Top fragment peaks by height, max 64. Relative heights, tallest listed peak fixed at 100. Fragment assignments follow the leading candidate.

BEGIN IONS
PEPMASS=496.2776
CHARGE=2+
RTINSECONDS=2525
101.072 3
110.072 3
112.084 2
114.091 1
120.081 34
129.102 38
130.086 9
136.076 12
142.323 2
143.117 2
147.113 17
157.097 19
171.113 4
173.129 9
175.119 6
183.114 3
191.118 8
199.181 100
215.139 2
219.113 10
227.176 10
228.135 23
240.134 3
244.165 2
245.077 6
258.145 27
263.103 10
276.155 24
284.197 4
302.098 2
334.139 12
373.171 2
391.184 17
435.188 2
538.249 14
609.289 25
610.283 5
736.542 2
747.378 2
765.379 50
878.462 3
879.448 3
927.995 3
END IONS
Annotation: 147.11: y1 | 276.16: y2 | 391.18: y3 | 538.25: y4 | 609.29: y5 | 765.38: y7 | 878.46: y8 | 227.18: b2 | 284.20: b3 | 129.10: y1-H2O | 130.09: y1-NH3 | 258.15: y2-H2O | 373.17: y3-H2O | 199.18: a2 | 143.12: IG-CO internal | 157.10: GV internal | 171.11: IG internal | 191.12: AF-CO internal | 219.11: AF internal | 228.14: GVA internal | 245.08: DE internal | 263.10: FD internal | 334.14: AFD internal | 120.08: imm(F)
Best candidate: LIGVAFDEK
ID confidence: 0.99
Lower-ranked matches: -
Chemical formula: C46H74N10O14 | Intensity explained: 88% | Cleavages seen: 8 of 8 | Precursor neutral mass: 990.541 Da

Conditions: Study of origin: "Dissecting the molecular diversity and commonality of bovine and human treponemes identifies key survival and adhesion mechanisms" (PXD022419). Sample conditions: organism: Treponema pedis; material: cell pellet. Protease for the digest: trypsin. The measurements were made on Q Exactive.